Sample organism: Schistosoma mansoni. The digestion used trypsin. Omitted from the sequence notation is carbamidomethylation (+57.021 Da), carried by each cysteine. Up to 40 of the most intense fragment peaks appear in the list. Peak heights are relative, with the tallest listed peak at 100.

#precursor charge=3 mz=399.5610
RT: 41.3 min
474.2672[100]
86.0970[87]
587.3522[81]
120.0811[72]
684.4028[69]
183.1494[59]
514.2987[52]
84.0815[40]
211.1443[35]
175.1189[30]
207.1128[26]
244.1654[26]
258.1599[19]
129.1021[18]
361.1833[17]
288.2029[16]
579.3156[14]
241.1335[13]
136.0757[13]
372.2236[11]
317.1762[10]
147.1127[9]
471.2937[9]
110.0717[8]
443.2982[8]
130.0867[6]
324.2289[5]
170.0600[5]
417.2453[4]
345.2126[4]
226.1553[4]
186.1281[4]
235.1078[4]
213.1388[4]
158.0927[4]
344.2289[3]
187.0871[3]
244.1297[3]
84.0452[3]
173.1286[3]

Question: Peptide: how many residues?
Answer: The peptide has 11 residues.

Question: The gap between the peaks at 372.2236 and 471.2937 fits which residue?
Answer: Measured gap 99.0701 versus residue mass 99.0684: a match to valine (V).

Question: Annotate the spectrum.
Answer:
- 147.1127: y1 +K
- 244.1654: y2 +P
- 345.2126: y3 +T
- 579.3156: y5 +SF
- 372.2236: b4
- 471.2937: b5 +V
- 129.1021: y1-H2O
- 130.0867: y1-NH3
- 226.1553: y2-H2O
- 474.2672: y4-H2O
- 344.2289: a4
- 443.2982: a5
- 244.1297: internal SGV
- 84.0815: imm K-NH3
- 120.0811: imm F

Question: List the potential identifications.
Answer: KSGVVFSFTPK
Certainty: confident
Also possible: none